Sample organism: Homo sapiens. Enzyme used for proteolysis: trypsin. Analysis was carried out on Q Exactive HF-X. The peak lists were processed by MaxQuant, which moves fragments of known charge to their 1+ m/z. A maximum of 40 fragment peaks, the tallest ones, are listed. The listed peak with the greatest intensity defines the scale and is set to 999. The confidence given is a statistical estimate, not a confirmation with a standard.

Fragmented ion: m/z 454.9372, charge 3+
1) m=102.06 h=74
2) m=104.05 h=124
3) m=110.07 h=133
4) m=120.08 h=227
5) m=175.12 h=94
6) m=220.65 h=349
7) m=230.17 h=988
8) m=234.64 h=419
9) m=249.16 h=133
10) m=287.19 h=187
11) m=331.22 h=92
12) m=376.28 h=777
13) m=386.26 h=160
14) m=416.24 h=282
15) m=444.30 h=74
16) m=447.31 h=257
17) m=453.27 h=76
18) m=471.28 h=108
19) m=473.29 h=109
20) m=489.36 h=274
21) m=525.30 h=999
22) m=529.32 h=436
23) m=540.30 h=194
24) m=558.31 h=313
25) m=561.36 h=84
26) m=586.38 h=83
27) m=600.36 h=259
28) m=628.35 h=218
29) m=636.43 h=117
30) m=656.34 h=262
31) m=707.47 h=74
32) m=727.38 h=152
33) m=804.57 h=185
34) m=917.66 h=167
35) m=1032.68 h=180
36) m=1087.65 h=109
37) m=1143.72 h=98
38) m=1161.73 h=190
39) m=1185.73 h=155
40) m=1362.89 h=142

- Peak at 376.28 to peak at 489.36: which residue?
  Gap: 113.08 | Match: leucine or isoleucine (L/I) | Residue mass: 113.08

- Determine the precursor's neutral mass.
  1361.790 Da = 3 × (m/z − 1.00728).

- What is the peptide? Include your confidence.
  [TMT6plex]-THGMAFIK[TMT6plex]
How sure: 99%
Alternative assignments: none

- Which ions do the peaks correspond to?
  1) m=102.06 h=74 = unknown
2) m=104.05 h=124 = Imm-M
3) m=110.07 h=133 = Imm-H
4) m=120.08 h=227 = Imm-F
5) m=175.12 h=94 = unknown
6) m=220.65 h=349 = unknown
7) m=230.17 h=988 = whole tag
8) m=234.64 h=419 = b2 2+
9) m=249.16 h=133 = unknown
10) m=287.19 h=187 = unknown
11) m=331.22 h=92 = b1
12) m=376.28 h=777 = y1
13) m=386.26 h=160 = unknown
14) m=416.24 h=282 = unknown
15) m=444.30 h=74 = unknown
16) m=447.31 h=257 = unknown
17) m=453.27 h=76 = unknown
18) m=471.28 h=108 = unknown
19) m=473.29 h=109 = unknown
20) m=489.36 h=274 = y2
21) m=525.30 h=999 = b3
22) m=529.32 h=436 = unknown
23) m=540.30 h=194 = unknown
24) m=558.31 h=313 = unknown
25) m=561.36 h=84 = unknown
26) m=586.38 h=83 = unknown
27) m=600.36 h=259 = unknown
28) m=628.35 h=218 = a4
29) m=636.43 h=117 = y3
30) m=656.34 h=262 = b4
31) m=707.47 h=74 = y4
32) m=727.38 h=152 = b5
33) m=804.57 h=185 = unknown
34) m=917.66 h=167 = unknown
35) m=1032.68 h=180 = unknown
36) m=1087.65 h=109 = unknown
37) m=1143.72 h=98 = unknown
38) m=1161.73 h=190 = unknown
39) m=1185.73 h=155 = unknown
40) m=1362.89 h=142 = unknown

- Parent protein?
  Zinc finger protein 532 (ZNF532, Q9HCE3), residues 1285 to 1292.